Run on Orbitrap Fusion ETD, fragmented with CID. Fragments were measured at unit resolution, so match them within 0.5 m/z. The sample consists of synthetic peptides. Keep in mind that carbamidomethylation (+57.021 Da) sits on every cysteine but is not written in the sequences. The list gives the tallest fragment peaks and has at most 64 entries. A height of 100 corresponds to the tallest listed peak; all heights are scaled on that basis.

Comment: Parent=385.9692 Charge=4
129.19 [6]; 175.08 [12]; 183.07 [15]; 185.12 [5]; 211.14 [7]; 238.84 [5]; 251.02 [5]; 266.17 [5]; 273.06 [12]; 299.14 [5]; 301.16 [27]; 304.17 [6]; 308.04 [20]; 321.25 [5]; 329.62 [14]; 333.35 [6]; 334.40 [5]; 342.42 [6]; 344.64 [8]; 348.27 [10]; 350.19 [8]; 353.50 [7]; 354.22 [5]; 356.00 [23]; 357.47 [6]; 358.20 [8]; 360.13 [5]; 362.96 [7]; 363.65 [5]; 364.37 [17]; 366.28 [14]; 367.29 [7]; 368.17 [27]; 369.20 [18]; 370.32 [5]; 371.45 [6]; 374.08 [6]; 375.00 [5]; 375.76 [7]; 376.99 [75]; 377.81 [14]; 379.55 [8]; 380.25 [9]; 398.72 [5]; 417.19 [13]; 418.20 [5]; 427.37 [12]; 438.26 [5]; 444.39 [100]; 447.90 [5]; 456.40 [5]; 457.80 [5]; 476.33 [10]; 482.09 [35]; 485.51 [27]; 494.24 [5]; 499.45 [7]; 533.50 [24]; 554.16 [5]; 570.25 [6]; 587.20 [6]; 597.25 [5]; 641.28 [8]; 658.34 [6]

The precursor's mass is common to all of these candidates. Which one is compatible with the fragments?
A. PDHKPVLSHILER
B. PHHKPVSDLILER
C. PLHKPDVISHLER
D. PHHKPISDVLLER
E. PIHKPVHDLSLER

Choice C (PLHKPDVISHLER). Count the b and y ions that match: 10 for A, 12 for B, 25 for C, 11 for D and 16 for E.

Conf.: confident
Peak labels:
175.08 → y1
183.07 → a2
211.14 → b2
301.16 → b8+++
304.17 → y2
344.64 → b6++
348.27 → b3
356.00 → y9+++
417.19 → y3
427.37 → y7++
444.39 → y11+++
476.33 → b4
482.09 → y12+++
533.50 → y9++
641.28 → y5